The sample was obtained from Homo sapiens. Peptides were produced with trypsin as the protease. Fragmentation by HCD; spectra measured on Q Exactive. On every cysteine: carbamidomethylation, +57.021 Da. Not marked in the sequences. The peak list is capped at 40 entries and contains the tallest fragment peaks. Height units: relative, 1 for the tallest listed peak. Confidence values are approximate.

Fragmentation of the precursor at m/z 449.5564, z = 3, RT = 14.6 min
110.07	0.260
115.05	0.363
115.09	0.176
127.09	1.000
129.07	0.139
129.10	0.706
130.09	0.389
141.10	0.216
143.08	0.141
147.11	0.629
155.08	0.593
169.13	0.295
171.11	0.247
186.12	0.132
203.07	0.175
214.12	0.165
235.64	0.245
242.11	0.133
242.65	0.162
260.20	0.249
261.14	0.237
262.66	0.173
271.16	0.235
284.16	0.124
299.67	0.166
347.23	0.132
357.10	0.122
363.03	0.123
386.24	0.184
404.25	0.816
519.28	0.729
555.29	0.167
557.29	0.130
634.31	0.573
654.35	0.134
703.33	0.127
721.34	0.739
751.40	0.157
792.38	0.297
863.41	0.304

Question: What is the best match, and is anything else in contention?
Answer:
- GPSK[GG]AASDDGSLK (almost certain)

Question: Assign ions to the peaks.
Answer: 115.09: int(AA-CO), 127.09: a2, 129.10: y1-H2O, 130.09: y1-NH3, 143.08: int(AA), 147.11: y1, 155.08: b2, 203.07: int(SD), 214.12: a3, 242.11: b3, 260.20: y2, 347.23: y3, 386.24: y4-H2O, 404.25: y4, 519.28: y5, 555.29: b5, 634.31: y6, 703.33: y7-H2O, 721.34: y7, 792.38: y8, 863.41: y9

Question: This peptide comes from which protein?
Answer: Unconventional myosin-XVIIIa (MYO18A, Q92614), residues 1992 to 2004.